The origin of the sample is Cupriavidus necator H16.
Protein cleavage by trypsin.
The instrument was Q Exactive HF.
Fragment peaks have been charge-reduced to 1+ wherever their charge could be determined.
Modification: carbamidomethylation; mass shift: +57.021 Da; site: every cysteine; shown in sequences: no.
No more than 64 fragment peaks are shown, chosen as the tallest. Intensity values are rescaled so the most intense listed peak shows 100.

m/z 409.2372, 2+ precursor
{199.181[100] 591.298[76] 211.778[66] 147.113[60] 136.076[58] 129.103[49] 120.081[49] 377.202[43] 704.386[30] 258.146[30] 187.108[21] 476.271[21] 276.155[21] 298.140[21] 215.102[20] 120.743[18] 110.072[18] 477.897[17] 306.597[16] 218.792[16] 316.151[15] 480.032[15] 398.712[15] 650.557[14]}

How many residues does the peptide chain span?
7 amino acid residues.

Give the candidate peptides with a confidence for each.
IIDVTEK [99%]

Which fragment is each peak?
147.113 y1, 276.155 y2, 377.202 y3, 476.271 y4, 591.298 y5, 704.386 y6, 129.103 y1-H2O, 258.146 y2-H2O, 199.181 a2, 187.108 internal DV-CO, 215.102 internal DV, 298.140 internal DVT-H2O, 316.151 internal DVT

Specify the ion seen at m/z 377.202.
The peak at m/z 377.202 is y3: the last 3 residues (TEK), charge 1+.

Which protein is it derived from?
Acetolactate synthase small subunit (ilvH, Q0KCU3), residues 112 to 118.

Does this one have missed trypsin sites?
Count: 0.